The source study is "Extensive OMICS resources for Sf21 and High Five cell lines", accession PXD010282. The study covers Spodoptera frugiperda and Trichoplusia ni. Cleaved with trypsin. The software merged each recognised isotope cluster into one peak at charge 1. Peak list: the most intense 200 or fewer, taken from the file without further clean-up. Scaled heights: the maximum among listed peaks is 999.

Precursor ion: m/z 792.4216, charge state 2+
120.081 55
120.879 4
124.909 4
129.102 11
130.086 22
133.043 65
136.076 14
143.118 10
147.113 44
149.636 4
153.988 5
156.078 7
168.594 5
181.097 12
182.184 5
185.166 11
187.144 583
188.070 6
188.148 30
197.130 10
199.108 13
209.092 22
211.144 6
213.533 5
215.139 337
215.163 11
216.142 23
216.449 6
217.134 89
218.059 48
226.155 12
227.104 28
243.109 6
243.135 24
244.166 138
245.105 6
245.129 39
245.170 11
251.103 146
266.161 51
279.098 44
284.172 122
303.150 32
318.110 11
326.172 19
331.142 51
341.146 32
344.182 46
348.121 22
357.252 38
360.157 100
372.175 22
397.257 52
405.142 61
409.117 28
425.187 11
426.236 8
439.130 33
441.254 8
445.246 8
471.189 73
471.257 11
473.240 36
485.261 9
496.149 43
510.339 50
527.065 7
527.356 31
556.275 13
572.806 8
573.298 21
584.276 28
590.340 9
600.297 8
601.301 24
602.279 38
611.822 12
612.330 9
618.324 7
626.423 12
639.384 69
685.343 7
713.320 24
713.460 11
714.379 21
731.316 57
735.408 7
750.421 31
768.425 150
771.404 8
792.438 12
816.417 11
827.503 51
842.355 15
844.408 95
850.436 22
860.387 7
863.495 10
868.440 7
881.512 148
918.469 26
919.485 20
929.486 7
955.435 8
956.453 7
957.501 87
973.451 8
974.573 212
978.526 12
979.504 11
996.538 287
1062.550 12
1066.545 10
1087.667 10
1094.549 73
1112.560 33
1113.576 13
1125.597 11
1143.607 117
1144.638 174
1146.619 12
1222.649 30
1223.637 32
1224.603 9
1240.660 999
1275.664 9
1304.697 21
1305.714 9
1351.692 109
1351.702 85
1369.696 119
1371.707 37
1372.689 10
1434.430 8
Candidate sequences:
- TLEPFDLEELLHK | 99%
Chemical formula: C73H114N16O23 | Cleavages seen: 11 of 12 | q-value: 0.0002 | Protein's organism: Trichoplusia ni | Neutral mass: 1582.829 Da | Residues the ladder does not order: T1-L2
Fragment assignments: y1 +K = 147.11 | y2 +H = 284.17 | y3 +L = 397.26 | y4 +L = 510.34 | y5 +E = 639.38 | y6 +E = 768.43 | y7 +L = 881.51 | y8 +D = 996.54 | y9 +F = 1143.61 | y10 +P = 1240.66 | y11 +E = 1369.70 | b2 +TL = 215.14 | b3 +E = 344.18 | b7 = 816.42 | y1-H2O = 129.10 | y1-NH3 = 130.09 | y2-H2O = 266.16 | y6-H2O = 750.42 | y7-H2O = 863.50 | y8-H2O = 978.53 | y8-NH3 = 979.50 | y9-H2O = 1125.60 | y10-H2O = 1222.65 | y10-NH3 = 1223.64 | y10-H2O^2+ = 611.82 | y11-H2O = 1351.69 | b2-H2O = 197.13 | b3-H2O = 326.17 | a2 = 187.14 | EP-CO internal = 199.11 | EP-H2O internal = 209.09 | PF-CO internal = 217.13 | EP internal = 227.10 | LE internal = 243.14 | PF internal = 245.13 | PFD internal = 360.16 | LEE internal = 372.18 | PFDL internal = 473.24 | LEEL internal = 485.26 | PFDLE internal = 602.28 | imm(F) = 120.08 | a2 13C = 188.15 | b2 13C = 216.14